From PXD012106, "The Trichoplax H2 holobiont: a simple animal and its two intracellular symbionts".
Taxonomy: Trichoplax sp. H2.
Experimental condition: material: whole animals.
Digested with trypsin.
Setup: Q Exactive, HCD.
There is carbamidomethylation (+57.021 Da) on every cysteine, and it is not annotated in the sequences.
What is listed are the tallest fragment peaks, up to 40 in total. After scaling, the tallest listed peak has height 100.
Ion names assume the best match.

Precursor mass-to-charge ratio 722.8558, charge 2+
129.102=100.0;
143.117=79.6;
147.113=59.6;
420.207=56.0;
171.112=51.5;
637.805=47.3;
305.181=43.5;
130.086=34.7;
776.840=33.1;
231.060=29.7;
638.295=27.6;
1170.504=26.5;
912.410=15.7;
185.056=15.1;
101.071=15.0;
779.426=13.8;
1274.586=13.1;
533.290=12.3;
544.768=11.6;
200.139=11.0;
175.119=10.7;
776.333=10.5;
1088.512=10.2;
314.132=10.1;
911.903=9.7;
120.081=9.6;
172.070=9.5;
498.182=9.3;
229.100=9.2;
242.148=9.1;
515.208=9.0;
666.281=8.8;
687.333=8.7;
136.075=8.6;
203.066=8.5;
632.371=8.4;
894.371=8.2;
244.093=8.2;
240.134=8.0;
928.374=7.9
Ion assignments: y1-H2O 129.10, a2 143.12, y1 147.11, y4 420.21, b2 171.11, y12(2+) 637.81, y3 305.18, y1-NH3 130.09, b9 912.41, y7 779.43, y12 1274.59, y5 533.29, y10(2+) 544.77, y10 1088.51, Imm-F 120.08, b3 242.15, b7 666.28, y13(2+) 687.33, y6 632.37, int(ADG) 244.09
Sequence: AVADGDHFVLN(deam)GTK, probability 99%
Modified residues: deamidation on N11
Formula: C63H97N17O22
Calculated monoisotopic mass: 1443.6994 Da
Matched intensity: 68%
Source protein: Short/branched chain specific acyl-CoA dehydrogenase, mitochondrial (TRIADDRAFT_58518, B3S2X4)
Observed mass: 1443.697 Da
Order not fixed by the main ion series: G5-H7, G12-T13